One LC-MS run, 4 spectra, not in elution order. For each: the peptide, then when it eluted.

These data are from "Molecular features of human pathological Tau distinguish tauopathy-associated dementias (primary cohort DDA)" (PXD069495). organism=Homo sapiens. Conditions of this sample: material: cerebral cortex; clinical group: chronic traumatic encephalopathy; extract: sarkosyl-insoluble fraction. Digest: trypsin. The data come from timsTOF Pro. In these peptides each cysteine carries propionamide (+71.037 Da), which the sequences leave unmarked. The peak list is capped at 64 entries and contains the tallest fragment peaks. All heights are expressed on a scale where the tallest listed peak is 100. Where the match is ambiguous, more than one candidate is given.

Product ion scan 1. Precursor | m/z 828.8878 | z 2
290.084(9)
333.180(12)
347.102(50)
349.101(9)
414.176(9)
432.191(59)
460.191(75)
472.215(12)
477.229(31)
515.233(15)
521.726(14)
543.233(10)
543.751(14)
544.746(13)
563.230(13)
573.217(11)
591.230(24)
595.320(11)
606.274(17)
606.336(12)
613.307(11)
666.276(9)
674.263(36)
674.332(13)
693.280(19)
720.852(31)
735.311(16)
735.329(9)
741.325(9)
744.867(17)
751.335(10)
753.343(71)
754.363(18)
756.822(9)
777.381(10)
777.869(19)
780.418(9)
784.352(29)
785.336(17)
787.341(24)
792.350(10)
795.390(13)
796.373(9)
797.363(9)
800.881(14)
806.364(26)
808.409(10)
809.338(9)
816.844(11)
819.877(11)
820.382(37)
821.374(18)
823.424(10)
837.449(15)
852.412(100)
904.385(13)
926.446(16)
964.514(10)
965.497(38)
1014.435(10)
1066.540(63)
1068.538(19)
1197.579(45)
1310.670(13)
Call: CN(deam)GLMTIVFEENSK, high, 99%
Peak annotations:
* 290.084 = b2
* 347.102 = b3
* 432.191 = a4
* 460.191 = b4
* 477.229 = y4
* 563.230 = a5
* 573.217 = b5-H2O
* 591.230 = b5
* 606.274 = y5
* 674.263 = b6-H2O
* 735.329 = y6-H2O
* 753.343 = y6
* 787.341 = b7-H2O
* 819.877 = p-H2O 2+
* 820.382 = p-NH3 2+
* 852.412 = y7
* 965.497 = y8
* 1066.540 = y9
* 1197.579 = y10
* 1310.670 = y11
Eluted at 77.1 min

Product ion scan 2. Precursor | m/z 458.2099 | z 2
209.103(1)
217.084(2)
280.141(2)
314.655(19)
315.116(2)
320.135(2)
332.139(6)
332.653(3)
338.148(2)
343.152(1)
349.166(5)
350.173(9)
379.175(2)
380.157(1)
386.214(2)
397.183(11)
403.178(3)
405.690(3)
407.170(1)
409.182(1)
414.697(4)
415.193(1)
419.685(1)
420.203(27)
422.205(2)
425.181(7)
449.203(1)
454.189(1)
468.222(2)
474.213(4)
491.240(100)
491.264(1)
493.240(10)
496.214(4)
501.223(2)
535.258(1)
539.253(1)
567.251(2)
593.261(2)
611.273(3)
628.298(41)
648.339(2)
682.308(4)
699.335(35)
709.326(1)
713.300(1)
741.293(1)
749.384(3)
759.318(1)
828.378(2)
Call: SEAHAACR, high, 99%
Peak annotations:
* 209.103 = int AH
* 217.084 = b2
* 280.141 = int AHA
* 314.655 = y5 2+
* 320.135 = int EAH-H2O
* 332.139 = y2-NH3
* 338.148 = int EAH
* 349.166 = y2
* 350.173 = y6 2+
* 397.183 = a4
* 403.178 = y3-NH3
* 405.690 = y7-H2O 2+
* 407.170 = b4-H2O
* 409.182 = int EAHA
* 414.697 = y7 2+
* 420.203 = y3
* 425.181 = b4
* 449.203 = p-H2O 2+
* 454.189 = int HAAC
* 468.222 = a5
* 474.213 = y4-NH3
* 491.240 = y4
* 496.214 = b5
* 567.251 = b6
* 611.273 = y5-NH3
* 628.298 = y5
* 682.308 = y6-NH3
* 699.335 = y6
* 713.300 = a7
* 741.293 = b7
* 828.378 = y7
Eluted at 22.4 min

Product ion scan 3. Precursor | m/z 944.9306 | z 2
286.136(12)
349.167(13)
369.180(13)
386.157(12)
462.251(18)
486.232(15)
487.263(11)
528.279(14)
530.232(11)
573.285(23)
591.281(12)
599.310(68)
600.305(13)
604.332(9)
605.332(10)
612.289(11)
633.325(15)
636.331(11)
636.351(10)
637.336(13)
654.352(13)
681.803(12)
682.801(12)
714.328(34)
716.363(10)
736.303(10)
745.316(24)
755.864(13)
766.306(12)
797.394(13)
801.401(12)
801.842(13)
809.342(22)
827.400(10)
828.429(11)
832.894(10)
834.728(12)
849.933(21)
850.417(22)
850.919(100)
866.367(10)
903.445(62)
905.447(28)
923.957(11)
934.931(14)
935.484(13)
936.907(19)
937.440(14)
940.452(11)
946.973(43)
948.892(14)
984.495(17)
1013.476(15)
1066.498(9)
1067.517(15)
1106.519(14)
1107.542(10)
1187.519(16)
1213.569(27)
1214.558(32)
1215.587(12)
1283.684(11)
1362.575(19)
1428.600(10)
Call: GTIQQCCDAIDHLCR, high, 99%
Peak annotations:
* 349.167 = y2
* 462.251 = y3
* 528.279 = b5
* 599.310 = y4
* 714.328 = y5
* 736.303 = y11-H2O 2+
* 745.316 = y11 2+
* 809.342 = y12 2+
* 827.400 = y6
* 1013.476 = y8
* 1187.519 = y9
Eluted at 57.0 min

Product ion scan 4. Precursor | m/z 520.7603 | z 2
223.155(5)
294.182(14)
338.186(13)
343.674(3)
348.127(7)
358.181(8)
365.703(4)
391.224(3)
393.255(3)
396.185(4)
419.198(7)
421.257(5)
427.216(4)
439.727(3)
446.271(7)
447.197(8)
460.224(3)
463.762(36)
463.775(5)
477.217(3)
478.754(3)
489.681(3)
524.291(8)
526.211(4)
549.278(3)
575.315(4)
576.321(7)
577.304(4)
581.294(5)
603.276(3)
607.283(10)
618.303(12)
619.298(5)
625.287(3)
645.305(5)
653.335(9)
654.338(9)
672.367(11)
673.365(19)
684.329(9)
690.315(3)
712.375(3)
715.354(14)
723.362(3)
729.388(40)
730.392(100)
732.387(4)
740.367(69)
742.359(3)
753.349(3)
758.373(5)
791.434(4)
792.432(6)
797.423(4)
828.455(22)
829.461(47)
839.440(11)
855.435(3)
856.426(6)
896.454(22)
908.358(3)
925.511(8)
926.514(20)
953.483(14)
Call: SGGVSEMVFK, high, 99%
Peak annotations:
* 294.182 = y2
* 393.255 = y3
* 439.727 = y8-H2O 2+
* 524.291 = y4
* 653.335 = y5
* 740.367 = y6
* 839.440 = y7
* 896.454 = y8
* 953.483 = y9
Eluted at 42.1 min